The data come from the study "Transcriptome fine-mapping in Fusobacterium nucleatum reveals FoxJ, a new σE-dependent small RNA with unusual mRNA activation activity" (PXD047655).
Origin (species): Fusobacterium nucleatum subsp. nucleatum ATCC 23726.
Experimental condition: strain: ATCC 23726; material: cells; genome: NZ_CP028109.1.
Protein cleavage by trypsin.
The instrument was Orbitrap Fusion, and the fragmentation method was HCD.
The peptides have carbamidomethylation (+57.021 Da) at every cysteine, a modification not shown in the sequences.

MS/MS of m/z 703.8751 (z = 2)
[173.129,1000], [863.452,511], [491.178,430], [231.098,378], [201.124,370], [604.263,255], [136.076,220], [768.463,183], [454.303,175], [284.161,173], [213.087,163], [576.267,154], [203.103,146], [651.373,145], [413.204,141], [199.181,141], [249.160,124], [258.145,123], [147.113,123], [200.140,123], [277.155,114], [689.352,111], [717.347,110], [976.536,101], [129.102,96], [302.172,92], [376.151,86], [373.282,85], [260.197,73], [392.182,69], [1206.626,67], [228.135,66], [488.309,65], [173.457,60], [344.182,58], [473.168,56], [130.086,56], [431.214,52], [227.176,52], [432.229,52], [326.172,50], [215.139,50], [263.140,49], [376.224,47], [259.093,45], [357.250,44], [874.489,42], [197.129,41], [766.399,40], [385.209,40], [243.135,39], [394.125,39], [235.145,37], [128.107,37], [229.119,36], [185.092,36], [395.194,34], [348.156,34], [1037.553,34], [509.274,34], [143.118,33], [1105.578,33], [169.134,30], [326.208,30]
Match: SITELPDYDLLK
Estimated confidence: 99%
Close rivals: n/a
PTMs: none
Molecular formula: C64H103N13O22
Error: +1.1 ppm
Share of listed intensity explained: 75%
Cleavages seen: 10 of 11
Protein match: Segregation and condensation protein B (scpB, D5RDX4)
Protein positions: 156-167
Species: Fusobacterium nucleatum
Peak assignments:
m/z 129.102: y1-H2O
m/z 130.086: y1-NH3
m/z 136.076: imm(Y)
m/z 147.113: y1
m/z 173.129: a2
m/z 185.092: PD-CO internal
m/z 197.129: IT-H2O internal
m/z 199.181: LL-CO internal
m/z 201.124: b2
m/z 203.103: TE-CO internal
m/z 213.087: PD internal
m/z 215.139: IT internal
m/z 227.176: LL internal
m/z 229.119: DL internal
m/z 231.098: TE internal
m/z 243.135: EL internal
m/z 260.197: y2
m/z 284.161: b3-H2O
m/z 302.172: b3
m/z 326.172: LPD internal
m/z 344.182: ITE internal
m/z 373.282: y3
m/z 376.151: PDY internal
m/z 392.182: YDL internal
m/z 394.125: DYD internal
m/z 413.204: b4-H2O
m/z 431.214: b4
m/z 432.229: y7 2+
m/z 488.309: y4
m/z 491.178: PDYD internal
m/z 604.263: PDYDL internal
m/z 651.373: y5
m/z 717.347: PDYDLL internal
m/z 766.399: y6
m/z 863.452: y7
m/z 976.536: y8
m/z 1105.578: y9
m/z 1206.626: y10